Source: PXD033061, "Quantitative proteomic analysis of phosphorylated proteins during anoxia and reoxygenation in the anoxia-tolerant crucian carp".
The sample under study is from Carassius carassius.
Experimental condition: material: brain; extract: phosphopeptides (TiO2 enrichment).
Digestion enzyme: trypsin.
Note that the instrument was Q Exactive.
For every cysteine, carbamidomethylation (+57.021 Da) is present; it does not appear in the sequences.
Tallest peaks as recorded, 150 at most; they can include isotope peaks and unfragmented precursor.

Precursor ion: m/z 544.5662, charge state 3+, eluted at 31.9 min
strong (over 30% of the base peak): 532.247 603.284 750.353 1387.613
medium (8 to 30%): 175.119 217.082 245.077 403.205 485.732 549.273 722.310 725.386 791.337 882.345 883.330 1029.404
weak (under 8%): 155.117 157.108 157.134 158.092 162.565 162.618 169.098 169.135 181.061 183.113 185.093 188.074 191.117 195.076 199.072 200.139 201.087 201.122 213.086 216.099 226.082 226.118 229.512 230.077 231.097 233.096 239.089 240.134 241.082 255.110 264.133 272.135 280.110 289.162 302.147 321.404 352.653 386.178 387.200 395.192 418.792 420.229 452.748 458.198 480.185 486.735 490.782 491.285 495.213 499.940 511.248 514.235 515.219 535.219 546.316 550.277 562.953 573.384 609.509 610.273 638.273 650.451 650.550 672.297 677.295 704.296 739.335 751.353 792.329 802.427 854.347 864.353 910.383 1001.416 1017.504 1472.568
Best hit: DEGRYTCFAENNR [confident, 99%]
Chemical formula: C66H98N22O25S; Precursor mass error: -1.6 ppm; Intensity explained: 68%; Cleavages seen: 9 of 12; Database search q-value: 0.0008; Protein match: Contactin-1a-like (LOC113067142, A0A6P6MF91); Observed mass: 1630.677 Da
Marked peaks: y1 (175.119), y2 (289.162), y3 (403.205), y4 (532.247), y5 (603.284), y5²⁺ (302.147), y6 (750.353), y7 (910.383), y11 (1387.613), b2 (245.077), b4 (458.198), b6 (722.310), b7 (882.345), b8 (1029.404), y1-H2O (157.108), y1-NH3 (158.092), y2-NH3 (272.135), y3-NH3 (386.178), y4-H2O (514.235), y4-NH3 (515.219), b6-H2O (704.296), b6-H2O²⁺ (352.653), a2 (217.082), a7 (854.347), a8 (1001.416), internal-AE (201.087), y6+i (751.353)